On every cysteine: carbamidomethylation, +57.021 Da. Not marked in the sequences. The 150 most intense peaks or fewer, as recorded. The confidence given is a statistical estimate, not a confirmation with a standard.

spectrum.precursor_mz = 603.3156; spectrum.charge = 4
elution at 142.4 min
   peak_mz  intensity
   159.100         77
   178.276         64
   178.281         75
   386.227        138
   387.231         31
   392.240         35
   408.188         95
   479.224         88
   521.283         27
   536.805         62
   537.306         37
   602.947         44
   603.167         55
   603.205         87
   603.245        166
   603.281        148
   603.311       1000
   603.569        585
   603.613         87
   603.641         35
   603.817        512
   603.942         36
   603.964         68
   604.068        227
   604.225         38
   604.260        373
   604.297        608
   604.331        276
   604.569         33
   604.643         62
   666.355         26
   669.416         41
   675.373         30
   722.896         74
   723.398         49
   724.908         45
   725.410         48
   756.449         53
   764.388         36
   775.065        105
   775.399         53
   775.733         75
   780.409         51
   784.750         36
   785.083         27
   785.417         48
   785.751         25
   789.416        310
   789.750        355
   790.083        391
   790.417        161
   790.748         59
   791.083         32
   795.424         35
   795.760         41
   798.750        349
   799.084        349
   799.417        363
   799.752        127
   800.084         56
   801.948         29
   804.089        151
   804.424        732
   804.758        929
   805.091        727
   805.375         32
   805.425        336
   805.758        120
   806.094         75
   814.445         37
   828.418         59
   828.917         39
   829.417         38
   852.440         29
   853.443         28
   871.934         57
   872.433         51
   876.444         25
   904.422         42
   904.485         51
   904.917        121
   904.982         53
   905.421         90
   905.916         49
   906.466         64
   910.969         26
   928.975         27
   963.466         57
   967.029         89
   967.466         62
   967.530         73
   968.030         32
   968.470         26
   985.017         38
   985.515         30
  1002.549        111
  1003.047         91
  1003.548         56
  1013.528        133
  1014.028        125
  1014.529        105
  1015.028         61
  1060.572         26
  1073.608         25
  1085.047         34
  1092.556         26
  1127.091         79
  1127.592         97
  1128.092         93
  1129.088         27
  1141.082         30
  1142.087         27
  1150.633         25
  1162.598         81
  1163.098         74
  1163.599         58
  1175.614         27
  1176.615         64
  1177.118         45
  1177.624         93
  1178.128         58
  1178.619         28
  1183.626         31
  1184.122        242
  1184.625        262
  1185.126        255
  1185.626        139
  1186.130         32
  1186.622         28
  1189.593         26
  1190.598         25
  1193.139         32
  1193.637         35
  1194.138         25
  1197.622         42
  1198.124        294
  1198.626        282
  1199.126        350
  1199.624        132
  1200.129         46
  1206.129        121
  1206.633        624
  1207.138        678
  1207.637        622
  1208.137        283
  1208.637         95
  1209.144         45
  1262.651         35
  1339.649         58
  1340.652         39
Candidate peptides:
1) ARFEAM(ox)LDLMQQLQALGHPPK (prob. 98%)
Modified residues: oxidation on M6; Precursor error: +1.5 ppm; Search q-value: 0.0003; Observed mass: 2409.233 Da; Residues the ladder does not order: R2-F3, A5-L7, M10-Q11, Q12-P20
Ions assigned:
392.240	c3
521.283	c4
536.805	z10^2
537.306	z10^2 13C
603.311	precursor^4
666.355	z12^2
722.896	z13^2
723.398	z13^2 13C
775.065	z20^3
775.399	z20^3 13C
775.733	z20^3 13C2
780.409	z14^2
804.089	precursor^3
852.440	c7
853.443	c7 13C
967.466	c8
968.470	c8 13C
1073.608	z10+H
1141.082	c20^2
1339.649	c11
1340.652	c11 13C

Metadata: The sample was taken from Mus musculus. Cross-linking mass spectrometry of mouse hippocampal synaptosomes cross-linked with DSSO to map synaptic protein complexes. Three biologically independent replicates were analysed, each fractionated by strong cation exchange. Recorded for this sample: material: hippocampal synaptosomes; treatment: DSSO cross-linking. The digestion used trypsin. The instrument in this experiment was LTQ Orbitrap; ions were fragmented by ETD.